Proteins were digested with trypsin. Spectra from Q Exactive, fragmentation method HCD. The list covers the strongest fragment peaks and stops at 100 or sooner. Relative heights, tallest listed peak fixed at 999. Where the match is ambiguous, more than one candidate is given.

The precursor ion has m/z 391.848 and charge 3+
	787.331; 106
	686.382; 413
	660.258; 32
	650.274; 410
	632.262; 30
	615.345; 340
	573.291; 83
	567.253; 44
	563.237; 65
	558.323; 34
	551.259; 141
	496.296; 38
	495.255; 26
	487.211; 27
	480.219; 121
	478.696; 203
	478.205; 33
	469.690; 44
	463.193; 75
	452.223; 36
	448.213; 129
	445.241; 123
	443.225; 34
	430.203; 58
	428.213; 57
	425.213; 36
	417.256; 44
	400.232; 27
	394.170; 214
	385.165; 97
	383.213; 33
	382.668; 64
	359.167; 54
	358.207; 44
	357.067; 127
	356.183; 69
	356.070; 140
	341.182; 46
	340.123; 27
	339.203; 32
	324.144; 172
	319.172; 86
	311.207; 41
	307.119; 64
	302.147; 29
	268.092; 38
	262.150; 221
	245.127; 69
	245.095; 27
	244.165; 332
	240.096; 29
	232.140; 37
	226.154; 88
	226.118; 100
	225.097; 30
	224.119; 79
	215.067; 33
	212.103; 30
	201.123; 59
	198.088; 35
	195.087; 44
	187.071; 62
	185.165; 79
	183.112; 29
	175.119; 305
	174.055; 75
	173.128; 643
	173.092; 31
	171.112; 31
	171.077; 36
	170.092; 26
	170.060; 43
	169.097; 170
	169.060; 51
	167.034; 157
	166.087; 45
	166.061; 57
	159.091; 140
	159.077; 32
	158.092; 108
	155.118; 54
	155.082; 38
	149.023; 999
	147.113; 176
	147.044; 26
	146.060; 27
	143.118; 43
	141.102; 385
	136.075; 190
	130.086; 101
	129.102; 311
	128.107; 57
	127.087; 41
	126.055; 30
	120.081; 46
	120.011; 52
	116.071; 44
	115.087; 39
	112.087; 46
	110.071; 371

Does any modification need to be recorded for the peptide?
No reportable modification.

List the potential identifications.
TVWHSDESGR, 99%

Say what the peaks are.
110.071 = imm. H; 112.087 = imm. R-17; 158.092 = y(1)-17; 159.091 = imm. W; 173.128 = a(2); 175.119 = y(1); 183.112 = b(2)-18; 201.123 = b(2); 232.140 = y(2); 302.147 = y(3)-17; 319.172 = y(3); 340.123 = internal-HSD; 385.165 = y(7)-18^2; 394.170 = y(7)^2; 430.203 = y(4)-18; 448.213 = y(4); 478.205 = y(8)-18^2; 478.696 = y(8)-17^2; 487.211 = y(8)^2; 563.237 = y(5); 632.262 = y(6)-18; 650.274 = y(6); 787.331 = y(7)